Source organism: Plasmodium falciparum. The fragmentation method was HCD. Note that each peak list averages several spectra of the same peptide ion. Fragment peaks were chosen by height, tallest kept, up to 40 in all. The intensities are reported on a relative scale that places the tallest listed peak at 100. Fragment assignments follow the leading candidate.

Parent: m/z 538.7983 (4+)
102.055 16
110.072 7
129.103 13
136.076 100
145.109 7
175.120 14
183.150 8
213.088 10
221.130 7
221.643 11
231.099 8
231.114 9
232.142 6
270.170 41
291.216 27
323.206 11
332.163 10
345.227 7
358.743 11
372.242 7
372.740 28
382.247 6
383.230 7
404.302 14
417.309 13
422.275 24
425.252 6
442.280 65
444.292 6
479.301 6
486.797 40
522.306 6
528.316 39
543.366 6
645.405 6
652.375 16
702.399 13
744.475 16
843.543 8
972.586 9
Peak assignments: 175.120 (y1 +R), 232.142 (y2 +G), 345.227 (y3 +L), 442.280 (y4 +P), 221.643 (y4(2+)), 270.170 (y5(2+) +P), 702.399 (y6 +Y), 417.309 (b1 +[iTRAQ4plex]-K[iTRAQ4plex]), 645.405 (b3 +PM), 323.206 (b3(2+)), 744.475 (b4 +V), 372.740 (b4(2+)), 843.543 (b5 +V), 422.275 (b5(2+)), 972.586 (b6 +E), 486.797 (b6(2+)), 425.252 (y4-NH3), 522.306 (y5-NH3), 528.316 (b7-H2O(2+)), 652.375 (b9-H2O(2+)), 213.088 (int(ET-H2O)), 231.099 (int(ET)), 231.114 (int(MV)), 102.055 (immonium E), 136.076 (immonium Y), 145.109 (cleaved tag)
Sequences that fit:
* [iTRAQ4plex]-K[iTRAQ4plex]PMVVETFTEYPPLGR, probability 0.99
Theoretical neutral mass: 2151.1642 Da
Backbone bonds with an ion: 11 of 15